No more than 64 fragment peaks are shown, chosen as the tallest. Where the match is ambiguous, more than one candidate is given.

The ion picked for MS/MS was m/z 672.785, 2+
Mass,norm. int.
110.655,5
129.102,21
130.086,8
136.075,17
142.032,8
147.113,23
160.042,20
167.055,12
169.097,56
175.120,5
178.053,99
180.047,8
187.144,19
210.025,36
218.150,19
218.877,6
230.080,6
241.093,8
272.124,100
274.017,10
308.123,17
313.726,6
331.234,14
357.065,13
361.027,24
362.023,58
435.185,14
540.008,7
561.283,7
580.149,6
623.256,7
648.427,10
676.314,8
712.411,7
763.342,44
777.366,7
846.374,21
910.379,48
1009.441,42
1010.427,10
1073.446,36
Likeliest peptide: VD[+57.0215]YM[+15.9949]SDDDLAK
Reliability: 0.55
Runners-up: [+57.0215]-VDYM[+15.9949]SDDDLAK 0.30
Same sequence; the site is what is uncertain.
Observed mass: 1343.555 Da
Ions assigned (top candidate): y1 = 147.113; y2 = 218.150; y3 = 331.234; y5 = 561.283; y6 = 676.314; y7 = 763.342; y8 = 910.379; y9 = 1073.446; y10²⁺ = 623.256; b2 = 272.124; b3 = 435.185; y1-H2O = 129.102; y1-NH3 = 130.086; y9-CH4SO = 1009.441; imm Y = 136.075

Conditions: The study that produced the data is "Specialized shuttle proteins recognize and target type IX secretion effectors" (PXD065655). Source organism: Flavobacterium johnsoniae. The sample: strain: CJ1827 (streptomycin-resistant derivative of ATCC 17061); material: cell lysate; medium: Casitone Yeast Extract (CYE); extract: anti-GFP co-immunoprecipitation after DSSO cross-linking. Digestion protease: trypsin. Data were collected on Q Exactive Plus. These are deconvoluted peaks, so an ion of higher charge, the precursor included, can appear at its 1+ m/z.